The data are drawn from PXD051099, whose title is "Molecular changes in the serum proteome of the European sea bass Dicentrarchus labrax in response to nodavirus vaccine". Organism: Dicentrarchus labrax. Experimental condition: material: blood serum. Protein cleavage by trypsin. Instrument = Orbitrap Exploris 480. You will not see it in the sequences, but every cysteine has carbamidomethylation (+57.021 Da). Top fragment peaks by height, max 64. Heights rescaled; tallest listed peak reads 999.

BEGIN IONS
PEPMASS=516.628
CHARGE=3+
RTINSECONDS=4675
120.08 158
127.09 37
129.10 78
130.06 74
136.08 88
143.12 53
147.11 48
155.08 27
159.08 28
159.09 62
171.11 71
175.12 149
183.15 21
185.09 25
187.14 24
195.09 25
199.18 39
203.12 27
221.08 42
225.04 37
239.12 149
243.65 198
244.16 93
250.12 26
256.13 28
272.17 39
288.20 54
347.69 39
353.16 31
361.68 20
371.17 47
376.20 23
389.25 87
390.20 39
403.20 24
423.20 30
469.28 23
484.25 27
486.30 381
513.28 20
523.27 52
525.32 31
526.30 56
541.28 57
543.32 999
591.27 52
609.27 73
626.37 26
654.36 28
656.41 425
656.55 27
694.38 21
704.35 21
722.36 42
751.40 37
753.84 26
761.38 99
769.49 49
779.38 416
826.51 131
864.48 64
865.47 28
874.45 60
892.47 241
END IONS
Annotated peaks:
127.09	int. GP-CO
143.12	int. LG-CO
155.08	int. GP
159.09	imm W
171.11	int. LG
175.12	y1+
185.09	int. PS
239.12	b2+
243.65	y4++
256.13	int. GPT
272.17	y5++
288.20	y2+
353.16	int. PSW-H2O
361.68	b6++
371.17	int. PSW
389.25	y3+
390.20	b7++
423.20	b4+
486.30	y4+
525.32	y5-H2O+
526.30	y5-NH3+
541.28	int. PSWLG
543.32	y5+
591.27	b5-H2O+
609.27	b5+
654.36	int. PSWLGL
656.41	y6+
704.35	b6-H2O+
722.36	b6+
761.38	b7-H2O+
769.49	y7+
779.38	b7+
826.51	y8+
864.48	a8+
874.45	b8-H2O+
892.47	b8+
Likeliest peptide: THPSWLGLLGPTLR
Posterior probability: 0.99
PTMs: none
Share of listed intensity explained: 79%
Backbone bonds with an ion: 11 of 13
Measured neutral mass: 1546.862 Da
Residues the ladder does not order: T1-H2, P3-S4